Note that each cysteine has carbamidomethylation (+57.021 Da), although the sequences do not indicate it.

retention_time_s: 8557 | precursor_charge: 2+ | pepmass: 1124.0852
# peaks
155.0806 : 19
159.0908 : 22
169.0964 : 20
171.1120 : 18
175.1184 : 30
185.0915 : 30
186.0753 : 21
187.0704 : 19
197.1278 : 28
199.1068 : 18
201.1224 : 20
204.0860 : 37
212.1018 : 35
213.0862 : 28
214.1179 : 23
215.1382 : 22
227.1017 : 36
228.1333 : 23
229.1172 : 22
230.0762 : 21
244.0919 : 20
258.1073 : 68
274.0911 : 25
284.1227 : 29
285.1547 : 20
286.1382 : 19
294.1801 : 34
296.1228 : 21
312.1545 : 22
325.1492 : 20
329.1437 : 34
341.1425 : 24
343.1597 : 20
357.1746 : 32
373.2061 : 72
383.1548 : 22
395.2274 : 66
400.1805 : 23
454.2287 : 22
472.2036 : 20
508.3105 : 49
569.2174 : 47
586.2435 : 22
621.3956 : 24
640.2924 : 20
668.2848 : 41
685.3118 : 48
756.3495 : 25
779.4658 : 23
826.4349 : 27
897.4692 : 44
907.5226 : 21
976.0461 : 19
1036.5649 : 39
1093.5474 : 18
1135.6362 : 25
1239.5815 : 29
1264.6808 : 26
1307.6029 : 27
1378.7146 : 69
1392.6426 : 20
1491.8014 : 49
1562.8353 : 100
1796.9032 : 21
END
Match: AGEVDNVALNEVEQSAIITFK
Confidence in the match: strong, 90%
Close rivals: none found
Modifications: none | Elemental formula: C98H159N25O35 | Matched intensity: 61% | Bond coverage: 16 of 20 | Protein match: Poly [ADP-ribose] polymerase (parp14rs1, A0A671VZ19) | Location: 241-261 | Observed mass: 2246.156 Da | Order not shown by the fragments: A1-E3, S15-A16, F20-K21
Assignments: y2 at 294.1801, y3 at 395.2274, y4 at 508.3105, y5 at 621.3956, y7 at 779.4658, y8 at 907.5226, y9 at 1036.5649, y10 at 1135.6362, y11 at 1264.6808, y12 at 1378.7146, y13 at 1491.8014, y14 at 1562.8353, b3 at 258.1073, b4 at 357.1746, b5 at 472.2036, b6 at 586.2435, b7 at 685.3118, b8 at 756.3495, b6-NH3 at 569.2174, b7-NH3 at 668.2848, int VA at 171.1120, int GE at 187.0704, int IT-H2O at 197.1278, int EV-CO at 201.1224, int NV at 214.1179, int IT at 215.1382, int LN at 228.1333, int EV at 229.1172, int DN at 230.0762, int NE at 244.0919, int NVA at 285.1547, int GEV at 286.1382, int NEV-H2O at 325.1492, int VDN at 329.1437, int NEV at 343.1597, int DNVA at 400.1805

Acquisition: The sample analysed here came from Sparus aurata. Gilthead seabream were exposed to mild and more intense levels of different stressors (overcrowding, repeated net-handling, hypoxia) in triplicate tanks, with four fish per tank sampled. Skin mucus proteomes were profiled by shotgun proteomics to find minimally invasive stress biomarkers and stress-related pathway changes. The sample: material: skin mucus; treatment: hypoxia. Protein cleavage by trypsin. Data were collected on Q Exactive.